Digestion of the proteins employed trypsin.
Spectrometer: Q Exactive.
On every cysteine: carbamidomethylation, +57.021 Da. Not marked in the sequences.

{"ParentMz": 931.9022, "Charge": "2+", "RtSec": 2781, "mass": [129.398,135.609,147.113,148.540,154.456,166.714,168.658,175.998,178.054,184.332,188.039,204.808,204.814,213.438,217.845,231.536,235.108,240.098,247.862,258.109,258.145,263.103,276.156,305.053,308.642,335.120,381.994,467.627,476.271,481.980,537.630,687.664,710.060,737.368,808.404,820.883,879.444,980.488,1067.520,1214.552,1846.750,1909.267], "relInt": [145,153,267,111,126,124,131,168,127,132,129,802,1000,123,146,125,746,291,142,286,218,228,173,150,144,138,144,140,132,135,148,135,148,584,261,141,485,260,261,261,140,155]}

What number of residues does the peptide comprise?
The peptide is 17 residues long.

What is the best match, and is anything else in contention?
DFEQEM(+15.99)STAASSSSLEK
How sure: 99%

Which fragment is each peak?
147.11 → y1
235.11 → a2
258.15 → y2-18
263.10 → b2
276.16 → y2
476.27 → y4
737.37 → y7
808.40 → y8
879.44 → y9
980.49 → y10
1067.52 → y11
1214.55 → y12

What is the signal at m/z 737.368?
Assignment for m/z 737.368: y7, i.e. the last 7 residues (SSSSLEK), charge 1+.

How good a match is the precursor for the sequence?
We calculate m/z 931.9017, so the error is +0.6 ppm.